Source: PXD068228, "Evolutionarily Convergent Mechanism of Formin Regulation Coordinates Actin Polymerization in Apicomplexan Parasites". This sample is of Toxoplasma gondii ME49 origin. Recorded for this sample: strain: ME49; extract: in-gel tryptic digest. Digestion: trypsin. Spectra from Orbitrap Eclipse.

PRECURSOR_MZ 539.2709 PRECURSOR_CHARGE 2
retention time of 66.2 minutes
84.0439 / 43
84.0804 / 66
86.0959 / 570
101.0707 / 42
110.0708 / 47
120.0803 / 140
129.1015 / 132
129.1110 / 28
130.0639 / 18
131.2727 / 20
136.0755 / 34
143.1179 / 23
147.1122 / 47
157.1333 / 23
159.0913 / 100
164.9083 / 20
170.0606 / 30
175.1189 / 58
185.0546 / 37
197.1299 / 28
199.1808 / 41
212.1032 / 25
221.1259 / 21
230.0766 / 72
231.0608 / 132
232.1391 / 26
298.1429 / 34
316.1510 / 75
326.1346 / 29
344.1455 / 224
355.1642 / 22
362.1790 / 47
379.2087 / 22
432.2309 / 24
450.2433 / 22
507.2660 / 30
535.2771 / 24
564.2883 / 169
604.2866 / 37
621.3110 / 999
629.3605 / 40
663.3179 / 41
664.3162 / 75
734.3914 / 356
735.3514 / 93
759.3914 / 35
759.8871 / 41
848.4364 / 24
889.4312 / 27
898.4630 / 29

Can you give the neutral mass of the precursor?
Taking the proton mass 1.00728 off the m/z and then multiplying by 2 gives 1076.527 Da.

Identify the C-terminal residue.
R = arginine.

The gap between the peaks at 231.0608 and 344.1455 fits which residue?
The residue matching the gap of 113.0847 is leucine or isoleucine (L/I), residue mass 113.0841.

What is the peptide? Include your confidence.
DDLLGGGAFGR
Est. probability: 99%
Competing matches: nothing close

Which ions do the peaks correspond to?
621.3110 (y7+), 86.0959 (Imm-L/I), 734.3914 (y8+), 344.1455 (b3+), 564.2883 (y6+), 120.0803 (Imm-F), 231.0608 (b2+), 316.1510 (a3+), 175.1189 (y1+), 362.1790 (y3-NH3+), 604.2866 (y7-NH3+), 507.2660 (y5+), 326.1346 (b3-H2O+), 232.1391 (y2+), 450.2433 (y4+), 379.2087 (y3+)

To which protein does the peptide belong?
Sin3-associated polypeptide SAP18 (SAP18, S8F3I3), residues 415 to 425.

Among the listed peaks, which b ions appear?
b2 and b3.